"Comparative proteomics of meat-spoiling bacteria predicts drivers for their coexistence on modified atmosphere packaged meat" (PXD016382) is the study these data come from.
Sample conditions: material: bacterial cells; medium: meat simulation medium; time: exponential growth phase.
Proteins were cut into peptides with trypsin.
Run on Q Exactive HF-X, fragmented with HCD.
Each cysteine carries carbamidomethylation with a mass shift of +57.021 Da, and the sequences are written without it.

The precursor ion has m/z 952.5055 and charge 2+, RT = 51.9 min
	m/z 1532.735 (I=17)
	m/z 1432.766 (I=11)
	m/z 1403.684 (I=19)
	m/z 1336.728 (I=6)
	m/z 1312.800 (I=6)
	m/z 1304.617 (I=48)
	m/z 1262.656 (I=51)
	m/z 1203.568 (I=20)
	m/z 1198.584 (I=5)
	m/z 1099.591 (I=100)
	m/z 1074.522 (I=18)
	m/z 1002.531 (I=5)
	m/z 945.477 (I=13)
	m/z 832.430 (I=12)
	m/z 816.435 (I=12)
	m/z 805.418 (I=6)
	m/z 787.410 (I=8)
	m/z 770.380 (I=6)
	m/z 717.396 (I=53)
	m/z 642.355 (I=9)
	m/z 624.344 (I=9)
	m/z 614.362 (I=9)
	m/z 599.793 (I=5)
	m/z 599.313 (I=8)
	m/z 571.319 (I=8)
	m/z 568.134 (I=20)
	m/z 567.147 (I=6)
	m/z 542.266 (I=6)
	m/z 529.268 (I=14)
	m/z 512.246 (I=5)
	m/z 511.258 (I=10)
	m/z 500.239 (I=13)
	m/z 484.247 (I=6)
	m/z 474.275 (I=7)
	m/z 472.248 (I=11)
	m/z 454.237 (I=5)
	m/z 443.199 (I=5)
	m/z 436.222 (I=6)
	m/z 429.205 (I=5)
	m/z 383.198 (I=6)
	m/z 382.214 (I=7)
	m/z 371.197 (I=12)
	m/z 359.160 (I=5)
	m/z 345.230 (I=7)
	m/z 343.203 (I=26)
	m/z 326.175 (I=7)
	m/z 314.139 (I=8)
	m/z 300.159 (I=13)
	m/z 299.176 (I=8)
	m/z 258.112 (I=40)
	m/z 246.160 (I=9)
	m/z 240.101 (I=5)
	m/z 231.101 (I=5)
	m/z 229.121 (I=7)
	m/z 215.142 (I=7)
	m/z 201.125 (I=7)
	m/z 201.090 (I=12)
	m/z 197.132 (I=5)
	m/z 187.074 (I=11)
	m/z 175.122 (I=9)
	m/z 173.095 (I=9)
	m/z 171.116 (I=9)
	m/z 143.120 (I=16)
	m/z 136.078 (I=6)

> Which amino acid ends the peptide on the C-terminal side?
Arginine, symbol R.

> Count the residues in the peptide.
Its length is 18 residues.

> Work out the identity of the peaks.
175.122 -> y1 +R, 436.222 -> y4 +SSS, 717.396 -> y7 +PLA, 832.430 -> y8 +D, 1002.531 -> y10 +AV, 1099.591 -> y11 +P, 1262.656 -> y12 +Y, 1432.766 -> y14 +GI, 215.142 -> b2 +LT, 472.248 -> b4 +EQ, 529.268 -> b5 +G, 642.355 -> b6 +I, 805.418 -> b7 +Y, 197.132 -> b2-H2O, 326.175 -> b3-H2O, 454.237 -> b4-H2O, 511.258 -> b5-H2O, 512.246 -> b5-NH3, 624.344 -> b6-H2O, 787.410 -> b7-H2O, 614.362 -> a6, 143.120 -> int(GI-CO), 171.116 -> int(GI), 231.101 -> int(TE), 299.176 -> int(QGI), 359.160 -> int(TEQ), 383.198 -> int(PAVD), 136.078 -> imm Y

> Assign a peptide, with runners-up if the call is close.
LTEQGIYPAVDPLASSSR, almost certain, 99%
Probably co-isolated: AEGIEVTEEEVNEEVAR, 2+, precursor 951.96. Ions: 201.090 -> b2, 246.160 -> y2, 258.112 -> b3, 345.230 -> y3, 371.197 -> b4, 474.275 -> y4, 500.239 -> b5, 599.313 -> b6, 816.435 -> y7, 945.477 -> y8, 1074.522 -> y9, 1203.568 -> y10, 1304.617 -> y11, 1403.684 -> y12, 1532.735 -> y13